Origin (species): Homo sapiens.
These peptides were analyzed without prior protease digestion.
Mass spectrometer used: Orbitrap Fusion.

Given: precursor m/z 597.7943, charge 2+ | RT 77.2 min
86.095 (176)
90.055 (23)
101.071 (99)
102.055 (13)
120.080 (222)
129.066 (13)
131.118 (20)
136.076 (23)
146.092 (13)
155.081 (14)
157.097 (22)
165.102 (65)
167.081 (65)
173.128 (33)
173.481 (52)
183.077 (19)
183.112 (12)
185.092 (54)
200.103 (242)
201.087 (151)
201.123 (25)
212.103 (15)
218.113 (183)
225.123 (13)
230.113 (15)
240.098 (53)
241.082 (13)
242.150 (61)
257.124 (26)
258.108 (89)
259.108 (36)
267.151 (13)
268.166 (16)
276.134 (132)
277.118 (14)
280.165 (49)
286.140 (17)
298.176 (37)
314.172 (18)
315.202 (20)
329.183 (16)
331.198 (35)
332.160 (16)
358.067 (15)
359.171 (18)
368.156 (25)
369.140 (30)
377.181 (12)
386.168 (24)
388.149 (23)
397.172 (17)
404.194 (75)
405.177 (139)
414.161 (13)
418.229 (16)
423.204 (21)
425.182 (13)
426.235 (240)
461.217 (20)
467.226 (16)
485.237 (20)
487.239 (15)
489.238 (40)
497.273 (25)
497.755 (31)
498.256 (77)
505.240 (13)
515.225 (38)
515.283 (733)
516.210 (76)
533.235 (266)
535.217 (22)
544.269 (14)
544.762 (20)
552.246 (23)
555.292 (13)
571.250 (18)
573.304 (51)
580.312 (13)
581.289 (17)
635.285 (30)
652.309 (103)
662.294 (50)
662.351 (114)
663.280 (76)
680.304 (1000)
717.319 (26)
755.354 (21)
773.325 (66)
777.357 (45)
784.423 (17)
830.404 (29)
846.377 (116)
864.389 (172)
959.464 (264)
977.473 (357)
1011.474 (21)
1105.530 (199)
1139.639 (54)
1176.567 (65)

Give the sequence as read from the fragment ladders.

Since the precursor at m/z 597.7943 has charge 2+, its neutral mass is 1193.574 Da.

We read the y series from the C-terminus, starting from water plus a proton (19.018):
y1 90.055: +71.037 = A
y2 218.113: +128.058 = Q
y3 331.198: +113.085 = L/I
y4 418.229: +87.031 = S
y5 515.283: +97.054 = P
y6 662.351: +147.068 = F
Remainder from the last y ion to MH+: 532.23 = a gap of unknown composition

Take a proton (1.007) as the start and read the b series from the N-terminus:
b2 276.134: +275.127 = possibly F + Q, or K + M(+15.99) (order not shown)
b3 404.194: +128.060 = Q
b4 533.235: +129.041 = E
b5 680.304: +147.069 = F
b6 777.357: +97.053 = P
b7 864.389: +87.032 = S
b8 977.473: +113.084 = L/I
b9 1105.530: +128.057 = Q
How far from the last b ion to MH+ minus water? 71.04 = A

These steps get as far as <gap 275.127>QEFPSLQA, leaving the gaps open. Any L could be I.

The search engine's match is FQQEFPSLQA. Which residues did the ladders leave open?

- FQ: calculated 275.127, observed 275.127
The whole peptide comes to 1193.572 Da, against 1193.574 measured.

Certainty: almost certain
Identified fragments:
m/z 680.30: b5
m/z 515.28: y5
m/z 977.47: b8
m/z 533.24: b4
m/z 959.46: b8-H2O
m/z 200.10: y2-H2O
m/z 426.24: internal PSLQ
m/z 120.08: imm F
m/z 1105.53: b9
m/z 218.11: y2
m/z 86.10: imm L/I
m/z 864.39: b7
m/z 201.09: y2-NH3
m/z 405.18: internal QEF
m/z 276.13: b2
m/z 846.38: b7-H2O
m/z 662.35: y6
m/z 652.31: a5
m/z 101.07: imm Q
m/z 258.11: internal QE
m/z 498.26: y5-NH3
m/z 663.28: b5-NH3
m/z 516.21: b4-NH3
m/z 404.19: b3
m/z 167.08: internal PS-H2O
m/z 242.15: internal LQ
m/z 185.09: internal PS
m/z 240.10: internal QE-H2O
m/z 662.29: b5-H2O
m/z 280.17: internal PSL-H2O
m/z 777.36: b6
m/z 515.23: b4-H2O
m/z 298.18: internal PSL
m/z 259.11: b2-NH3
m/z 331.20: y3
m/z 173.13: internal SL-CO
m/z 257.12: internal QQ
m/z 368.16: internal QQE-H2O
m/z 497.27: y5-H2O
m/z 201.12: internal SL
m/z 386.17: internal QQE
m/z 90.06: y1
m/z 157.10: internal PS-CO
m/z 314.17: y3-NH3
m/z 329.18: internal SLQ
m/z 332.16: internal FPS
m/z 418.23: y4
m/z 230.11: internal QE-CO
m/z 277.12: internal EF
m/z 102.06: imm E
m/z 505.24: a4
m/z 183.11: internal SL-H2O